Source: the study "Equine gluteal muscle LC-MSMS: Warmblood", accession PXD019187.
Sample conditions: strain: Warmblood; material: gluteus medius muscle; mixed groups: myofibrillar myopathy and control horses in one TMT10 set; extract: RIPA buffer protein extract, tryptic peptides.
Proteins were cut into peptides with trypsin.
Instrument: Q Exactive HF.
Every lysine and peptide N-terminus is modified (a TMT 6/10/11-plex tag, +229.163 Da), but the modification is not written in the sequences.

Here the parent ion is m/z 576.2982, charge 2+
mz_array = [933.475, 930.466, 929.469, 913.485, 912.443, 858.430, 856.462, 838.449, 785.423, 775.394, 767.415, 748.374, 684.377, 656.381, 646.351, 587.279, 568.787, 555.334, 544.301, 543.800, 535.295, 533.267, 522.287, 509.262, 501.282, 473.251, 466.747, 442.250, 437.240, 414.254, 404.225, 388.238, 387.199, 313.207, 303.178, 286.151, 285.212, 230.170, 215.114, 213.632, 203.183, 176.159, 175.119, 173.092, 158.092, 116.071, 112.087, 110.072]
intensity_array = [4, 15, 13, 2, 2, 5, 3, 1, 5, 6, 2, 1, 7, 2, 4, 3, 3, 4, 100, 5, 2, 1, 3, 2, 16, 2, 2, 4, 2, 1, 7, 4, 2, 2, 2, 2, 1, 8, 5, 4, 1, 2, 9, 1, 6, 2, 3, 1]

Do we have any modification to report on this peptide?
Yes. Mods: oxidation on M1.

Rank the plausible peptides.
{"M(ox)ELETAGR": "confident, 99%"}

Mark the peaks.
Imm-R-NH3 = 112.087, y1-NH3 = 158.092, y1 = 175.119, y2-NH3 = 215.114, tag ion = 230.170, y3-NH3 = 286.151, y3 = 303.178, y4-NH3 = 387.199, y4 = 404.225, b2-CH4SO = 442.250, y5 = 533.267, p-CH4SO²⁺ = 544.301, b3-CH4SO = 555.334, y6 = 646.351, b4-CH4SO = 684.377, b4 = 748.374, y7 = 775.394, b5-CH4SO = 785.423, b6-CH4SO = 856.462, b7-CH4SO = 913.485

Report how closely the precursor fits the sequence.
Calculated m/z: 576.3000; error: -3.2 ppm.

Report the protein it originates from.
Fibrinogen A-alpha chain (O97641), residues 89 to 96; number of other genes with the same peptide: 1.

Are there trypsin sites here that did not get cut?
Missed sites: 0.

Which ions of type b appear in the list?
b4.